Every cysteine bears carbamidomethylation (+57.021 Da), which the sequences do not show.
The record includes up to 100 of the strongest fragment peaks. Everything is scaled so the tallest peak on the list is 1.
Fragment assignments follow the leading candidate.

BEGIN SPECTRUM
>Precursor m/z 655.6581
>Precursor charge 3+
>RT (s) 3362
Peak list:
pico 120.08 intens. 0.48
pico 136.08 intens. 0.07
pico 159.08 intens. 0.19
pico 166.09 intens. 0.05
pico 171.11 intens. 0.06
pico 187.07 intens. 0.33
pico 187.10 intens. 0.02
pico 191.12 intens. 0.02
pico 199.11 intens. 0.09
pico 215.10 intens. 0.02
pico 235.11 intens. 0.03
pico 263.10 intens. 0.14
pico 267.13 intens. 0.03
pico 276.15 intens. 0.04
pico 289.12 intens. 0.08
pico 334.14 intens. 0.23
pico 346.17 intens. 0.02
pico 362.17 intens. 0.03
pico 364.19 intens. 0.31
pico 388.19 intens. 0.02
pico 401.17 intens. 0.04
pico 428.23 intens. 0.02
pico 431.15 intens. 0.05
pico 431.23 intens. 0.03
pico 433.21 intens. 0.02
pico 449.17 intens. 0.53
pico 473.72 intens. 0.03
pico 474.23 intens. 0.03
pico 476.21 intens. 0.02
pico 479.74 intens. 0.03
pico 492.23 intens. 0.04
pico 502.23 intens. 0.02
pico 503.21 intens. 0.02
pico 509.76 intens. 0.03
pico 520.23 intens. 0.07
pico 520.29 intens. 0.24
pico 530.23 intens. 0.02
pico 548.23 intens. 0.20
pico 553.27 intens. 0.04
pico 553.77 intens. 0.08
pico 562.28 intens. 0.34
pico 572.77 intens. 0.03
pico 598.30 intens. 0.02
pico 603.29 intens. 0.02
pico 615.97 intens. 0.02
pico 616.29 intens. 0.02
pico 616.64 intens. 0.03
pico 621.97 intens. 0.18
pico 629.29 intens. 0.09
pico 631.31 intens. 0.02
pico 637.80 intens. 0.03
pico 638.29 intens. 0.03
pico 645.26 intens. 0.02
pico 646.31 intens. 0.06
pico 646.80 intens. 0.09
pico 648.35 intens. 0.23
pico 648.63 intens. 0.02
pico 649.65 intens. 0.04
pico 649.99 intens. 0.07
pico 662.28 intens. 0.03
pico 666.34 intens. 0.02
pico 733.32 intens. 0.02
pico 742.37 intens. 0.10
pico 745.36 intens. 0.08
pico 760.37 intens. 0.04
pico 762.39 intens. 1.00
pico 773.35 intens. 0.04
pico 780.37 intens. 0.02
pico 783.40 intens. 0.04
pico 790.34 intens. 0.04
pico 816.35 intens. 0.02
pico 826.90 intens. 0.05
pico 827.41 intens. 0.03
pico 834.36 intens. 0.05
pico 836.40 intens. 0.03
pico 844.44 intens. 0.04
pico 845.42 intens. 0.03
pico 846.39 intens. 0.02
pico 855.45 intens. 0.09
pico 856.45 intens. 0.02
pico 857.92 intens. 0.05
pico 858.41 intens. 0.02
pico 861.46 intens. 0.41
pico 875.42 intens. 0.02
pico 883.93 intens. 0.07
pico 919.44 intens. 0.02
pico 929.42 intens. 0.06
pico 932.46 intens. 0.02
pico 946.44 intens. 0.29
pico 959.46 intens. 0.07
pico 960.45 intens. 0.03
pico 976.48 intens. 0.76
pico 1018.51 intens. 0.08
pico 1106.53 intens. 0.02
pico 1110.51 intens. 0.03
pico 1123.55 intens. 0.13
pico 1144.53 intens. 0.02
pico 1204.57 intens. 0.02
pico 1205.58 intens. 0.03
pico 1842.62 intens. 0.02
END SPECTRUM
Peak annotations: y2+ 276.15 | y4+ 492.23 | y5+ 629.29 | y6+ 742.37 | y7+ 855.45 | y7++ 428.23 | y8+ 1018.51 | y8++ 509.76 | y11++ 666.34 | y13++ 783.40 | y14++ 826.90 | y15++ 883.93 | y16++ 932.46 | y16+++ 621.97 | b2+ 199.11 | b8+ 834.36 | b10+ 1110.51 | b15++ 845.42 | y4-H2O+ 474.23 | y15-NH3++ 875.42 | b8-H2O+ 816.35 | b9-H2O+ 929.42 | b11-H2O+ 1205.58 | b15-H2O++ 836.40 | a2+ 171.11 | parent-H2O+++ 649.65 | parent-NH3+++ 649.99 | immonium F 120.08 | immonium Y 136.08
Possible identities:
* TPNSSFEALYILHSEEK	high, 99%
PTMs: none; Taxon: Schizosaccharomyces pombe; Residues whose order the peaks leave open: S5-F6, E7-A8, S14-E15, E16-K17

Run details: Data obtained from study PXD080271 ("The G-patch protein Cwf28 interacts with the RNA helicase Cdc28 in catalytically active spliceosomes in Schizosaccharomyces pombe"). The sample material stems from Schizosaccharomyces pombe. The sample: strain: h- cwf28-TAP::KanMX4; genotype: Cwf28 C-terminally TAP-tagged; material: tandem affinity purification eluate from cells; treatment: bait: Cwf28-TAP; medium: YE + 5S, 32 °C; extract: tandem affinity purification, tryptic digest. Peptides were produced with trypsin as the protease. Data were collected with HCD fragmentation on LTQ Orbitrap Elite.